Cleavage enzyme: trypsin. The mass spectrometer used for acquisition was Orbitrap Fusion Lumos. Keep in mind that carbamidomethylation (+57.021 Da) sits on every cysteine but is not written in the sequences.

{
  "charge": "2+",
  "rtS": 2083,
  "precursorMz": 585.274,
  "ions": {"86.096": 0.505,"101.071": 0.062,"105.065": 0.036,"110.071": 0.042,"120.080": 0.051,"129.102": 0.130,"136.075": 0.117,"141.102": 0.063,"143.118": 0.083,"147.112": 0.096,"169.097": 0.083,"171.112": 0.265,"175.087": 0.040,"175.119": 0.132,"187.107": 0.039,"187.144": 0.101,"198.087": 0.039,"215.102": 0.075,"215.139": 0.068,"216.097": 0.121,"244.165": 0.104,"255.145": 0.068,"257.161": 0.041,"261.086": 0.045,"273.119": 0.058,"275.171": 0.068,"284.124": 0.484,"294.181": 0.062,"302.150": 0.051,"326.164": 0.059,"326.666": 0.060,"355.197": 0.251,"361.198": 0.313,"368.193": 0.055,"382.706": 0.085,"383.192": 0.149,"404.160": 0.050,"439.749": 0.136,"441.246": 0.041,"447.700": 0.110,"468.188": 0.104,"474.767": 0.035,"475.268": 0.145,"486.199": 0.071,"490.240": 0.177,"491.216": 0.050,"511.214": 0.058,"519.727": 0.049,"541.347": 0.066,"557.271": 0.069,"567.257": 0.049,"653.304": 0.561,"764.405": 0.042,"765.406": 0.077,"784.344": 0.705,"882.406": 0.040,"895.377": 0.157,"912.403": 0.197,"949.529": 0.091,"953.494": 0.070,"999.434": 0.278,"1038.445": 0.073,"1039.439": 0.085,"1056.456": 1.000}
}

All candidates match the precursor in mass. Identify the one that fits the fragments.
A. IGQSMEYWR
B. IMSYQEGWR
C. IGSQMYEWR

It is C, IGSQMYEWR. b and y ions matched: 7 for A, 3 for B and 9 for C.

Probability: 99%
Fragment assignments:
  1056.46 y8
  784.34 y5
  653.30 y4
  86.10 imm L/I
  361.20 y2
  999.43 y7
  171.11 b2
  912.40 y6
  490.24 y3
  895.38 y6-17
  175.12 y1
  216.10 internal SQ
  136.08 imm Y
  447.70 y6-18^2
  1039.44 y8-17
  143.12 a2
  1038.45 y8-18
  101.07 imm Q
  273.12 internal GSQ
  368.19 b4-18
  491.22 y7-18^2
  404.16 internal GSQM
  519.73 y8-18^2
  198.09 internal SQ-18